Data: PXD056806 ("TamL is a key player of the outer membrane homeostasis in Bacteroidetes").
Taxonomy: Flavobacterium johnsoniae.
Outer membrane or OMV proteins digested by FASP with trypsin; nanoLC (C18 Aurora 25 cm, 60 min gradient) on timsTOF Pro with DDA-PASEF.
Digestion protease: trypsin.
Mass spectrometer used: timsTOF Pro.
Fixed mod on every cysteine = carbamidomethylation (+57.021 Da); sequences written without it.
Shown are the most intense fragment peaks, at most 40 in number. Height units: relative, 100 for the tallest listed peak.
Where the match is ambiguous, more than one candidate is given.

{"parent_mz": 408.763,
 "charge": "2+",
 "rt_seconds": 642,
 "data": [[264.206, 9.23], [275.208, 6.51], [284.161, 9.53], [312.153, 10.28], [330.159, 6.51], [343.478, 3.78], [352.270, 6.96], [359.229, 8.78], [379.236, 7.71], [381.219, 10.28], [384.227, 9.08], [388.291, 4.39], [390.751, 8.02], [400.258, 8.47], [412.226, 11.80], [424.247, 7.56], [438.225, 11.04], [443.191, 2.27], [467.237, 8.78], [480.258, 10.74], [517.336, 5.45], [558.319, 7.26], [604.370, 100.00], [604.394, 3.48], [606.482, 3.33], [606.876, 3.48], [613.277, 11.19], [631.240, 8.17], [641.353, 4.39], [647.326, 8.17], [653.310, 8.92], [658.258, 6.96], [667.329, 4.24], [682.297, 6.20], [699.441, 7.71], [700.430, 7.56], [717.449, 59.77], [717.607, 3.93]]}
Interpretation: VLSEIKK
Certainty: about even, 60%
Next best: VISEIKK (less likely, 25%); VLSELKK (less likely, 10%)
The I/L forms fit the peaks equally well.
Measured neutral mass: 815.511 Da
Annotation, assuming the first: 275.208 -> y2; 359.229 -> y6^2+; 388.291 -> y3; 400.258 -> p-17^2+; 517.336 -> y4; 604.370 -> y5; 699.441 -> y6-18; 700.430 -> y6-17; 717.449 -> y6